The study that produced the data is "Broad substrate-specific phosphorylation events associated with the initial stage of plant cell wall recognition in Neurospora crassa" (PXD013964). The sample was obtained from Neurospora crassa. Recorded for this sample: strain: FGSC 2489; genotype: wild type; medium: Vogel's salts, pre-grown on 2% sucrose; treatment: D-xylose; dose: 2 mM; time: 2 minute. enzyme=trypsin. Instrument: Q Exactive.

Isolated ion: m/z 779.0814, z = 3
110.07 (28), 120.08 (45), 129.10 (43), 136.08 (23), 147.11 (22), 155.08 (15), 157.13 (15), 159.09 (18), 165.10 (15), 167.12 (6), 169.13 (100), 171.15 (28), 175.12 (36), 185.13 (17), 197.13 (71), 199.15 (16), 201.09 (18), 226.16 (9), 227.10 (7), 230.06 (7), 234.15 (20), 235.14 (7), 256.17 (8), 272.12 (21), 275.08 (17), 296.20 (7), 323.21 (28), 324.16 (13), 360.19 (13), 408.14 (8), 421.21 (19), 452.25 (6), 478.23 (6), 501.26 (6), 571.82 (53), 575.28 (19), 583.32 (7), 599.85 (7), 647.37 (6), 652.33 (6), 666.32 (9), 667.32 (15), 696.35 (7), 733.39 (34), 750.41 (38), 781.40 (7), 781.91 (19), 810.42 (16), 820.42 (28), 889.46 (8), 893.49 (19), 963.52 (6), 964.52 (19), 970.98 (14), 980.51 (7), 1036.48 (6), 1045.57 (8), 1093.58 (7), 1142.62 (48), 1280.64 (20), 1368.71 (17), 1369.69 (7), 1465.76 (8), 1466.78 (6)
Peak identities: 147.11 y1+ +K, 234.15 y2+ +S, 452.25 y4+ +FA, 652.33 y6+ +AE, 820.42 y8+ +PA, 1045.57 y10+ +PK, 1142.62 y11+ +P, 571.82 y11++, 1368.71 y13+ +PE, 1465.76 y14+ +P, 733.39 y14++, 781.91 y15++ +P, 810.42 y16++ +G, 889.46 y18++ +GT, 970.98 y19++ +Y, 199.15 b2+ +VV, 296.20 b3+ +P, 129.10 y1-H2O+, 1369.69 b14-H2O+, 171.15 a2+, 272.12 AAE internal, 323.21 PPK internal, 324.16 PPE internal, 360.19 PVY internal, 575.28 PVYGTG internal, 120.08 immonium F, 136.08 immonium Y
Peptide: VVPVYGTGPPPEPPKPAAEFASK - very high
Calculated mass: 2334.2260 Da | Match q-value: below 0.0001 | Species: Neurospora crassa | Observed mass: 2334.222 Da | Order not shown by the fragments: G6-T7, P11-E12, P14-K15, P16-A17, A18-E19, F20-A21